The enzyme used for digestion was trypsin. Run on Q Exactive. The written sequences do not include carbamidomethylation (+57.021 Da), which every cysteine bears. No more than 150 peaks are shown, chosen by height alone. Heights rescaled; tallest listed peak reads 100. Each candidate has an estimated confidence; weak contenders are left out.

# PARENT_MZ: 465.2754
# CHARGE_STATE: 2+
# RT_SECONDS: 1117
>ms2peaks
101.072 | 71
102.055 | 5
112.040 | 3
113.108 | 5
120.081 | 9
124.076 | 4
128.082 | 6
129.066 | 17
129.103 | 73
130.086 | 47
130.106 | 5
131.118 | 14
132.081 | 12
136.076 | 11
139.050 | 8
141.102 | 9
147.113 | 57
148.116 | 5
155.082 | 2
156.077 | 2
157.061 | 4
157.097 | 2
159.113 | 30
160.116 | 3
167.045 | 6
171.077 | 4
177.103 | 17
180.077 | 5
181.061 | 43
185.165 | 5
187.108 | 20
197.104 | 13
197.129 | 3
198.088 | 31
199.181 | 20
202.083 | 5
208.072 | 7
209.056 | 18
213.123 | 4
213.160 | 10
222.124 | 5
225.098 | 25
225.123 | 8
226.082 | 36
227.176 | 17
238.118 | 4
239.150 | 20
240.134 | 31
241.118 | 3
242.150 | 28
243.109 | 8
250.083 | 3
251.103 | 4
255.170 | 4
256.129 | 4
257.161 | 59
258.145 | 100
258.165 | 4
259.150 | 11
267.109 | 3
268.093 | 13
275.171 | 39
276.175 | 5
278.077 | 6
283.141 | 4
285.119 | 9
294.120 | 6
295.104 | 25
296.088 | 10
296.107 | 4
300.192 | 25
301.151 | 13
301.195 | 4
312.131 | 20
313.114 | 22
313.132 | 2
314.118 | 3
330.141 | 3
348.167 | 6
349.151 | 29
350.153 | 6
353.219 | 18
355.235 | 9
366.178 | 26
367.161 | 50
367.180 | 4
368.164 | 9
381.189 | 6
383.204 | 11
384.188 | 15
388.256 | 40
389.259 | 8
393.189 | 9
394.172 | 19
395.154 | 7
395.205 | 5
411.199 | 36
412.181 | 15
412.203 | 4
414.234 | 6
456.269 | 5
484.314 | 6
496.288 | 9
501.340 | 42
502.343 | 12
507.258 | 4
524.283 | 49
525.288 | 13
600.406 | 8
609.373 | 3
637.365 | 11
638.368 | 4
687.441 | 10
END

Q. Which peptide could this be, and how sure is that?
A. QNSVLLQK
Reliability: 99%

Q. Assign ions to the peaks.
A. 147.113 (y1 +K); 275.171 (y2 +Q); 388.256 (y3 +L); 501.340 (y4 +L); 600.406 (y5 +V); 687.441 (y6 +S); 243.109 (b2 +QN); 330.141 (b3 +S); 129.103 (y1-H2O); 130.086 (y1-NH3); 257.161 (y2-H2O); 258.145 (y2-NH3); 484.314 (y4-NH3); 225.098 (b2-H2O); 226.082 (b2-NH3); 312.131 (b3-H2O); 313.114 (b3-NH3); 411.199 (b4-H2O); 412.181 (b4-NH3); 524.283 (b5-H2O); 637.365 (b6-H2O); 101.072 (a1); 456.269 (precursor-H2O++); 159.113 (SV-CO internal); 185.165 (VL-CO internal); 187.108 (SV internal); 199.181 (LL-CO internal); 202.083 (NS internal); 213.160 (VL internal); 227.176 (LL internal); 242.150 (LQ internal); 283.141 (NSV-H2O internal); 300.192 (SVL internal); 301.151 (NSV internal); 355.235 (LLQ internal); 414.234 (NSVL internal); 130.106 (y1-H2O isotope); 148.116 (y1 isotope); 160.116 (SV-CO internal isotope); 258.165 (y2-H2O isotope); 259.150 (y2-NH3 isotope); 276.175 (y2 isotope); 301.195 (SVL internal isotope); 313.132 (b3-H2O isotope); 314.118 (b3-NH3 isotope); 389.259 (y3 isotope); 412.203 (b4-H2O isotope); 502.343 (y4 isotope); 525.288 (b5-H2O isotope); 638.368 (b6-H2O isotope)

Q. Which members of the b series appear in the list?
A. b2 and b3.

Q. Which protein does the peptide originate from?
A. Collagen alpha-1(XII) chain (Col12a1, Q60847), residues 1807 to 1814.

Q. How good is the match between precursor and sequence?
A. Computed m/z 465.2744, giving +2.2 ppm error.

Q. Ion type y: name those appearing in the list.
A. y1, y2, y3, y4, y5 and y6.